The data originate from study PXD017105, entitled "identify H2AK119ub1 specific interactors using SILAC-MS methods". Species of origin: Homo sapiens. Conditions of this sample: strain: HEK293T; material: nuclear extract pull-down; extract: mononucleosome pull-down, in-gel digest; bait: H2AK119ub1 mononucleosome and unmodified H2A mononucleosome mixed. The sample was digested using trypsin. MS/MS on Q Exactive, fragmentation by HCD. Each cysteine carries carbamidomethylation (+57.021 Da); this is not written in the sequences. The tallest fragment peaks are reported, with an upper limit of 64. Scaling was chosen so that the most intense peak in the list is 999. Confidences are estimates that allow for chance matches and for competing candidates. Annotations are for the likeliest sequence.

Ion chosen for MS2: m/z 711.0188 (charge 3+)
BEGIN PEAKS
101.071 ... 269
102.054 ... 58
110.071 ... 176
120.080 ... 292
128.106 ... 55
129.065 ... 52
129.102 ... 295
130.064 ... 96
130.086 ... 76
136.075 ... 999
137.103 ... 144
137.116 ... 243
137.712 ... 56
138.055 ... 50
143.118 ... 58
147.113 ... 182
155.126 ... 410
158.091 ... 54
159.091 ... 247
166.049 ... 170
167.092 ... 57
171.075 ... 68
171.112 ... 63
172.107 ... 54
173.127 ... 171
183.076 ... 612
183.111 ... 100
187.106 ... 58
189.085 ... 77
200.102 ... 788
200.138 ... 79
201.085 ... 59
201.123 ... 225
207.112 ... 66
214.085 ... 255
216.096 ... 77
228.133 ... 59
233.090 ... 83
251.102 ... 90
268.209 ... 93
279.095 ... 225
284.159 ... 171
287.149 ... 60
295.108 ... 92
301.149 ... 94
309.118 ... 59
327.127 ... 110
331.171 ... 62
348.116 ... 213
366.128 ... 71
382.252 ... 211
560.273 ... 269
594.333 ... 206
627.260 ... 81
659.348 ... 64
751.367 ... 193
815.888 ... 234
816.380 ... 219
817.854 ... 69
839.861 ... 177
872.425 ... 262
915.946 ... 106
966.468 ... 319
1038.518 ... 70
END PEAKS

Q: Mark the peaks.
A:
101.07 → imm(Q)
102.05 → imm(E)
120.08 → imm(F)
136.08 → imm(Y)
137.12 → y1-18
155.13 → y1
171.08 → TS-18 internal
172.11 → a2
173.13 → SL-28 internal
183.08 → b2-17
183.11 → SL-18 internal
189.09 → TS internal
200.10 → b2
200.14 → NL-28 internal
201.12 → SL internal
216.10 → SQ internal
228.13 → NL internal
268.21 → y2
301.15 → b3
327.13 → PDN internal
382.25 → y3
594.33 → y5
751.37 → y12^2+
815.89 → y13^2+
872.43 → y14^2+
915.95 → y15^2+
966.47 → y16^2+
1038.52 → y8

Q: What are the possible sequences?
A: AQTSLESQFTDR(+10)YPDNLK(+8)
Confidence: 0.99

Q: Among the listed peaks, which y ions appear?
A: y1, y2, y3, y5, y8, y12, y13, y14, y15 and y16.

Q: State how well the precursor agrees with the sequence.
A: Theoretical m/z 711.0189; mass error -0.1 ppm.